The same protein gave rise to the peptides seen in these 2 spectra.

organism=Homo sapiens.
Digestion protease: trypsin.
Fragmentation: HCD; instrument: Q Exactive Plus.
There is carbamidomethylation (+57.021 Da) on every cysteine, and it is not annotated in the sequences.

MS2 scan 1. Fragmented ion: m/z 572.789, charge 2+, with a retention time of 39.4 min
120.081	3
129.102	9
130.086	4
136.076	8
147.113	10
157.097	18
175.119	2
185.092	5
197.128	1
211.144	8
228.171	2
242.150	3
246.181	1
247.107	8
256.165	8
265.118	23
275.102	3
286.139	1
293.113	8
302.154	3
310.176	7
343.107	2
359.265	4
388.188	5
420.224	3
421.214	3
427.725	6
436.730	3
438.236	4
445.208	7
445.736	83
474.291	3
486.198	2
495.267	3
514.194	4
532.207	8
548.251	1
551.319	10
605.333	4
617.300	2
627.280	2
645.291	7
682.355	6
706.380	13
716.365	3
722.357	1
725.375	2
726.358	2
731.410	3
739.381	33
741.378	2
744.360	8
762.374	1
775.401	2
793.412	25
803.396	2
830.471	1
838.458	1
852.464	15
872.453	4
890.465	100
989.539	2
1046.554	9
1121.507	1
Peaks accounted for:
739.381	y6
265.118	a2
852.464	y7
147.113	y1
551.319	y4
129.102	y1-H2O
293.113	b2
136.076	Imm-Y
310.176	y2
445.208	b4-H2O
682.355	y5
388.188	b3-H2O
438.236	y3
130.086	y1-NH3
275.102	b2-H2O
302.154	int LGM
420.224	y3-H2O
722.357	y6-NH3
What it could be:
  EYLGMLQYK (confidence 0.99)

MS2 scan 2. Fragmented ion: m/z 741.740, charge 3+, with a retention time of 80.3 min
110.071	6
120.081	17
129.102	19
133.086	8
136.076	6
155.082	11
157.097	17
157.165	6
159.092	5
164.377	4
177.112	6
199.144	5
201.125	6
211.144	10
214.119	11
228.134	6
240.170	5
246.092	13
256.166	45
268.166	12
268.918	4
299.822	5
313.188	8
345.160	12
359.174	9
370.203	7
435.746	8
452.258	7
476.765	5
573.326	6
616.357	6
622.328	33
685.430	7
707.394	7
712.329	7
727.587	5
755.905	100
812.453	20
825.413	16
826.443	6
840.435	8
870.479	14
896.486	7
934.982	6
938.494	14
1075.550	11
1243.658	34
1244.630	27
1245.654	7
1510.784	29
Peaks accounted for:
755.905	y13 2+
256.166	b3
1243.658	y10
622.328	y10 2+
1510.784	y13
812.453	y14 2+
129.102	a2
120.081	Imm-F
157.097	b2
825.413	y6
938.494	y7
246.092	int NM
268.166	int IPG
345.160	int VNM
1075.550	y8
155.082	int PG
214.119	int VN
211.144	int IP
359.174	int NMI
313.188	int VVN
452.258	b5-NH3
712.329	y5
934.982	y16 2+
110.071	Imm-H
199.144	int VV
What it could be:
  GVVVNMIPGLPAHILFMCVR (confidence 0.99)

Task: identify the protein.
Unconventional myosin-Vc (MYO5C, Q9NQX4).